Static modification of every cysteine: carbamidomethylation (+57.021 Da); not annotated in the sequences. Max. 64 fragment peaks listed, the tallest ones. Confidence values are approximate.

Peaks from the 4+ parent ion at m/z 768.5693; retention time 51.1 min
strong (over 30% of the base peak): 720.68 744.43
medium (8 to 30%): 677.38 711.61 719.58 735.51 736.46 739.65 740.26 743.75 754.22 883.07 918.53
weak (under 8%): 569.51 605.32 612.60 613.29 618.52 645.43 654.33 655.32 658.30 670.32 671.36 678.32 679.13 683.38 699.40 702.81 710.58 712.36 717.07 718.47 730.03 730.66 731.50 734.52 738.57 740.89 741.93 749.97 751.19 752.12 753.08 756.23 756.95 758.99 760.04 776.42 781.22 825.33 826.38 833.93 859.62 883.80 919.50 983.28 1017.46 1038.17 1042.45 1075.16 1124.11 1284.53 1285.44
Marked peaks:
- y12^2, 677.38
- y15^2 +DT[+79.9663]D, 883.07
- y16^2 +A, 918.53
- b7, 683.38
- b8 +A, 754.22
- b13-H3PO4^2, 605.32
- b14^2 or y18^3, 711.61
- prec-H3PO4^4, 744.43
Best hit: RGPAETAAADS[+79.9663]EADT[+79.9663]DPEEERIEAGPAR
Confidence in the match: fairly high
PTMs: phosphorylation on S11 and phosphorylation on T15
Precursor error: -2.4 ppm
Matched intensity: 35%
Source protein: F-box only protein 31 (Fbxo31, Q3TQF0)
Position in protein: 23-50
Protein's organism: Mus musculus
Order not shown by the fragments: R1-A7, A9-E12, D14-D16, P17-R28

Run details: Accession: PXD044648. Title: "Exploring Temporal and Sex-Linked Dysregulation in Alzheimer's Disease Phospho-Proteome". Organism: Mus musculus. Conditions of this sample: material: hippocampus; time: 9 months of age; extract: TiO2-enriched phosphopeptides. The peptides result from digestion with trypsin. Instrument used: LTQ Orbitrap Elite. Fragmentation used: CID. Expect fragment mass errors of up to 0.5 m/z.